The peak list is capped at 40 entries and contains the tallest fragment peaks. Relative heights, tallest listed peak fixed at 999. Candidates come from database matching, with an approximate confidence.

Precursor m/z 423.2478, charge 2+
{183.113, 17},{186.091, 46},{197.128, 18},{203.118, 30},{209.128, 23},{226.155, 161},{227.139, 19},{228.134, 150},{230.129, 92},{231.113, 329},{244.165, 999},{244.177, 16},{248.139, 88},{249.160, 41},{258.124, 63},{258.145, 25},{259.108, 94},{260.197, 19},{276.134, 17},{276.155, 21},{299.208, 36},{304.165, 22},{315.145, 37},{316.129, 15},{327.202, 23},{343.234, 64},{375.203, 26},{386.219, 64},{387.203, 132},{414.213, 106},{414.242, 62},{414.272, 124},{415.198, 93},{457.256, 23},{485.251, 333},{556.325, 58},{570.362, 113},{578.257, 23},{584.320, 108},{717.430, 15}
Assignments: 197.128 = int VP, 226.155 = y(2)-H2O, 227.139 = y(2)-NH3, 228.134 = int GVA, 244.165 = y(2), 248.139 = a(2), 258.124 = b(2)-H2O, 259.108 = b(2)-NH3, 276.134 = b(2), 304.165 = int FGV, 315.145 = b(3)-H2O, 316.129 = b(3)-NH3, 327.202 = int GVAV, 343.234 = y(3), 375.203 = int FGVA, 414.213 = b(4)-H2O, 414.242 = prec-H2O++, 414.272 = y(4), 415.198 = b(4)-NH3, 485.251 = b(5)-H2O, 570.362 = y(6), 584.320 = b(6)-H2O, 717.430 = y(7)
Possible identities:
  QFGVAVPK (high)
PTMs: none; Chemical formula: C40H64N10O10; Theoretical neutral mass: 844.4807 Da; Explained intensity: 73%; Bond coverage: 5 of 7; Protein's organism: Chlorobaculum tepidum; Observed mass: 844.481 Da

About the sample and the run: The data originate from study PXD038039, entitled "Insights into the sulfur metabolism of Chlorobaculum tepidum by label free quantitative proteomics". Sample source (organism): Chlorobaculum tepidum TLS. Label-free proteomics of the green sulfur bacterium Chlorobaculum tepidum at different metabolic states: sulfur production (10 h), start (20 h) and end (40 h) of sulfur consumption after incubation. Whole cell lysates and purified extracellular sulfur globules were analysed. Conditions of this sample: material: whole cell lysate; time: 40 hours post incubation. Digestion protease: trypsin. Fragmentation = HCD.